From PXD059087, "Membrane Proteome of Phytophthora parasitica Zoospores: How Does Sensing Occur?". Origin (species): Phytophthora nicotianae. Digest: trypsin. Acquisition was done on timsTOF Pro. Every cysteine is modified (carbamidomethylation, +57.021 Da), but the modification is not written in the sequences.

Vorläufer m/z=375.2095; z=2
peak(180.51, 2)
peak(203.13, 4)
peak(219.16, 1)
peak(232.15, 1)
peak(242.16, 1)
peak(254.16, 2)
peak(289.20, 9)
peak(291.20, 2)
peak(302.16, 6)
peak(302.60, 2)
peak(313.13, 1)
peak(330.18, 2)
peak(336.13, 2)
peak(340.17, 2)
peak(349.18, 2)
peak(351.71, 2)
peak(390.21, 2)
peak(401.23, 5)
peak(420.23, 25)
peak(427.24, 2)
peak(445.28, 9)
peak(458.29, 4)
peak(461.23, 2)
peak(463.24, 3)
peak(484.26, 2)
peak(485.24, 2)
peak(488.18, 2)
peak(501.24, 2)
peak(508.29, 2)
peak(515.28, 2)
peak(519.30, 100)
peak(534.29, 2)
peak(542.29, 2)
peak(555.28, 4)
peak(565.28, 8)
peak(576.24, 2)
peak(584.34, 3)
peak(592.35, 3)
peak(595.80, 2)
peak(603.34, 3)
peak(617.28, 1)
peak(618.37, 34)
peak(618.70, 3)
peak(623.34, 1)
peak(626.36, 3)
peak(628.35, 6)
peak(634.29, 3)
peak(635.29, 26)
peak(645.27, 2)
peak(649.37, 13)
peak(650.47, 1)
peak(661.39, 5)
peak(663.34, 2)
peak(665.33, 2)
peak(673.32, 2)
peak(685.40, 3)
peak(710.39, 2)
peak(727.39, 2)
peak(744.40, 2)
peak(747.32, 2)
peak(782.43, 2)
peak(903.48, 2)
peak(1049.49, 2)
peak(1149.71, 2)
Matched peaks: 519.30 [y5] | 618.37 [y6] | 420.23 [y4] | 302.16 [int(VMA)] | 401.23 [int(VVMA)] | 461.23 [b4]
Interpretation: MVVMAAK (very likely)
Modifications: none
Molecular formula: C32H60N8O8S2
Monoisotopic mass: 748.3976 Da
Precursor error: +9.2 ppm
Intensity explained: 49%
Stretches of unproven order: A5-K7